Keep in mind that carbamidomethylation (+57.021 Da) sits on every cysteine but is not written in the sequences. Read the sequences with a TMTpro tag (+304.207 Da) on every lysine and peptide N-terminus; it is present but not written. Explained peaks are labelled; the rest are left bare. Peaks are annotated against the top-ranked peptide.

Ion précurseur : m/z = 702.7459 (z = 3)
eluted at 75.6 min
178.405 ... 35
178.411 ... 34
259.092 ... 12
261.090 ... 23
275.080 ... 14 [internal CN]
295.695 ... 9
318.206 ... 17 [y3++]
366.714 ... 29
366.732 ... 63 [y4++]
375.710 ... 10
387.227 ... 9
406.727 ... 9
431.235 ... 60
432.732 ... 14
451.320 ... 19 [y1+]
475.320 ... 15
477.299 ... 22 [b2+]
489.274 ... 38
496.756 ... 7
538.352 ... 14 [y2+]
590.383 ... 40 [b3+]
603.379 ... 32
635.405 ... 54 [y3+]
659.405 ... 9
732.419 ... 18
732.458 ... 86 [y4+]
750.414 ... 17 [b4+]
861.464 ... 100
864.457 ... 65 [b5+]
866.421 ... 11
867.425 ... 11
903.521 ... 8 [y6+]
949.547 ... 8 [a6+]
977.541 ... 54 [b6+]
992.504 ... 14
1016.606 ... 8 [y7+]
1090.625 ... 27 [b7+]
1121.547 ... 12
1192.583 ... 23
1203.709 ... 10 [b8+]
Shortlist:
1) TAICNLILGNPPSK | 0.99
Modifications: only the fixed ones
Molecular formula: C81[13C]14H162N20[15N]4O26S
Calculated monoisotopic mass: 2105.2164 Da
Explained intensity: 50%
Bonds covered: 11 of 13
Source protein: RNA-binding protein PNO1 (PNO1, Q9NRX1)
Taxon: Homo sapiens

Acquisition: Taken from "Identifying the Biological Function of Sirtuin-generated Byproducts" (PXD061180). Taxonomy: Homo sapiens. Sample details: strain: HCT116; material: cell lysate; extract: soluble fraction after 48-58 °C heat gradient; multiplexed treatments: water control, O-acetyl-ADP-ribose, ADP-ribose, nicotinamide, NAD, AMP (1 mM each). Protease used: trypsin. How were the spectra acquired? On Orbitrap Fusion Lumos, using HCD.